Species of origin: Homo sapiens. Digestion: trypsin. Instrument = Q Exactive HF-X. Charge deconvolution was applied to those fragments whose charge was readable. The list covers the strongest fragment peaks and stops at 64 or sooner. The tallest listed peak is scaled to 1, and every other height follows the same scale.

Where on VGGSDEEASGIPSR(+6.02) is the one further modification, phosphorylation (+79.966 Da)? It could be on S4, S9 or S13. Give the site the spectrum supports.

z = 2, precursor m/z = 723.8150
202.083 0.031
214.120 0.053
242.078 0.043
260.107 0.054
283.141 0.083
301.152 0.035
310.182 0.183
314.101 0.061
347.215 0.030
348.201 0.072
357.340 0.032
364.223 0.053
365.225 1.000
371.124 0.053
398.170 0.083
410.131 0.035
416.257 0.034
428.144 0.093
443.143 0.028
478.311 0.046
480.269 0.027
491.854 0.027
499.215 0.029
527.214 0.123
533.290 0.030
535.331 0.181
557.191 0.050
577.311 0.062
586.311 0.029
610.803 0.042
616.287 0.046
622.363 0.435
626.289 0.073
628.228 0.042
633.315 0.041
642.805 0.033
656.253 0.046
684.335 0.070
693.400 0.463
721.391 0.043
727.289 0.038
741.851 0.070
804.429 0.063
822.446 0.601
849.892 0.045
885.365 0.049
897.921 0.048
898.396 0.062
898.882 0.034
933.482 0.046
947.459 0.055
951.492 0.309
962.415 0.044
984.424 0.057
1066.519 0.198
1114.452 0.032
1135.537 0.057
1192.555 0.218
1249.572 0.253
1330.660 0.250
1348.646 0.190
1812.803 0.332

Localization to S4 is in line with y(6) at 622.363, y(7) at 693.400 and y(8) at 822.446; localization to S9 is not. The assignment to S4 agrees with y(3) at 365.225, y(7) at 693.400 and y(8) at 822.446, while the assignment to S13 does not. The position is S4, as in VGGS(+79.97)DEEASGIPSR(+6.02).

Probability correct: 99%
Peak identities: 214.120 b(3), 283.141 b(4)-H3PO4, 347.215 y(3)-H2O, 348.201 y(3)-NH3, 365.225 y(3), 398.170 b(5)-H3PO4, 478.311 y(4), 527.214 b(6)-H3PO4, 535.331 y(5), 622.363 y(6), 656.253 b(7)-H3PO4, 693.400 y(7), 727.289 b(8)-H3PO4, 804.429 y(8)-H2O, 822.446 y(8), 933.482 y(9)-H2O, 951.492 y(9), 984.424 b(11)-H3PO4, 1066.519 y(10), 1135.537 y(11)-H3PO4, 1192.555 y(12)-H3PO4, 1249.572 y(13)-H3PO4